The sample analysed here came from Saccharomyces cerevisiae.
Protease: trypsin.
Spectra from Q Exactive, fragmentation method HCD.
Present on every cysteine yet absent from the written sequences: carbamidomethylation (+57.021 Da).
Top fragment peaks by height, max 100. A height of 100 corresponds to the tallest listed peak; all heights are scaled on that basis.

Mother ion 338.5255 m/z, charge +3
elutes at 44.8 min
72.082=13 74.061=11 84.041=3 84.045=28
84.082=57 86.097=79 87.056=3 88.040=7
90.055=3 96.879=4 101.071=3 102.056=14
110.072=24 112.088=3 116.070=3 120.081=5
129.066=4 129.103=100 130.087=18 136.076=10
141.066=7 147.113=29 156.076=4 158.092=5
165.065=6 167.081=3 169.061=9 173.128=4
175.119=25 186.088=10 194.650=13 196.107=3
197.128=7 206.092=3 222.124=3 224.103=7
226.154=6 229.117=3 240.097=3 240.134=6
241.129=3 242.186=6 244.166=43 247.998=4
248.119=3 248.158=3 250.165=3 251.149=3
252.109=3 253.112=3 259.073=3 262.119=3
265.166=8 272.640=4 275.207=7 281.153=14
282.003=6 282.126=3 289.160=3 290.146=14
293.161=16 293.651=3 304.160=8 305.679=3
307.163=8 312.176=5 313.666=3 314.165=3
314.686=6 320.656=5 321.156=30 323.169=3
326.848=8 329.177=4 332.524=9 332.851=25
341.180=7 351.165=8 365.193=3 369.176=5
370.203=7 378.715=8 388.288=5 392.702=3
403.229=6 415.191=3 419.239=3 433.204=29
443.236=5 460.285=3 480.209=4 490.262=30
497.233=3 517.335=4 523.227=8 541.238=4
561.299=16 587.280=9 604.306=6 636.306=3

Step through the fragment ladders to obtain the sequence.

The precursor appears at m/z 338.5255 with charge 3+; its neutral mass is 1012.555 Da.

y series, read from the C-terminus, starting from water plus a proton (19.018):
y1 147.113: +128.095 = K
y2 275.207: +128.094 = K
y3 388.288: +113.081 = L/I
y4 517.335: +129.047 = E
Intact peptide (MH+) less the final y ion: 496.23 = residues not identified by this step

b ladder, starting at 1.007 for a proton, read from the N-terminus:
b ion 240.134: +239.127 = residues not identified by this step
b ion 369.176: +129.042 = E
b ion 497.233: +128.057 = Q

That gives <239.127>EQELKK; these steps do not settle the rest. L is written for L/I.

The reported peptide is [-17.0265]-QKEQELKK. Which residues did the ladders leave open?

239.127 = [-17.0265]-QK (calculated 239.127)
Peptide mass: 1012.555 Da (calculated).

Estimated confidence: 99%
Interpreted peaks: 74.06 [y1²⁺], 84.05 [a1], 84.08 [K-NH3 immonium], 86.10 [L/I immonium], 101.07 [Q immonium], 102.06 [E immonium], 129.10 [y1-H2O], 130.09 [y1-NH3], 147.11 [y1], 194.65 [y3²⁺], 222.12 [b2-H2O], 240.13 [b2], 250.17 [y4-H2O²⁺], 275.21 [y2], 314.69 [y5-NH3²⁺], 332.52 [precursor-H2O³⁺], 332.85 [precursor-NH3³⁺], 341.18 [a3], 351.17 [b3-H2O], 369.18 [b3], 378.72 [y6-H2O²⁺], 388.29 [y3], 480.21 [b4-NH3], 497.23 [b4], 517.34 [y4]